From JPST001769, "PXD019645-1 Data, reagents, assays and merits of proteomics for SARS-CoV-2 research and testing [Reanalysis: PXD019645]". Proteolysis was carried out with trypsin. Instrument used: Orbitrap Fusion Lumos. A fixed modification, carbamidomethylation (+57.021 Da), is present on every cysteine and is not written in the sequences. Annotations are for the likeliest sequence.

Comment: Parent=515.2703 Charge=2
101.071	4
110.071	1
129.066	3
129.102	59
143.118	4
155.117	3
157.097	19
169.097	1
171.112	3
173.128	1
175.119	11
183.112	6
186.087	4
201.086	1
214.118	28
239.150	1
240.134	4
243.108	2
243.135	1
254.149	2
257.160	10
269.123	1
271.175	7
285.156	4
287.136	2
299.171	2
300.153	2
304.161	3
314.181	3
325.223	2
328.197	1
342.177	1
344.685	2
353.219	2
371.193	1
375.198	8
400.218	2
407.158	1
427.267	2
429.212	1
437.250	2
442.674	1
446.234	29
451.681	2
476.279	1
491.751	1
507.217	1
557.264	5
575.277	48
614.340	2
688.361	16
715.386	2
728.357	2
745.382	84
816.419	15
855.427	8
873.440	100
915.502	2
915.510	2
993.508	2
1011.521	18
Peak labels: 175.119: y1, 304.161: y2, 375.198: y3, 446.234: y4, 575.277: y5, 688.361: y6, 344.685: y6^2, 745.382: y7, 816.419: y8, 873.440: y9, 157.097: b2, 214.118: b3, 285.156: b4, 342.177: b5, 287.136: y2-NH3, 429.212: y4-NH3, 557.264: y5-H2O, 728.357: y7-NH3, 437.250: b6-H2O, 129.102: a2, 257.160: a4, 314.181: a5, 101.071: internal-GA-CO, 129.066: internal-GA, 143.118: internal-GL-CO, 171.112: internal-GL, 186.087: internal-GAG, 201.086: internal-EA, 243.135: internal-LE, 299.171: internal-GAGL, 300.153: internal-GLE, 371.193: internal-AGLE
Shortlist:
1. GVGAGLEAAER (prob. 0.99)
PTMs: none; Formula: C42H72N14O16; Error: +0.9 ppm; Bonds covered: 9 of 10; Neutral mass: 1028.526 Da; Residues whose order the peaks leave open: G1-V2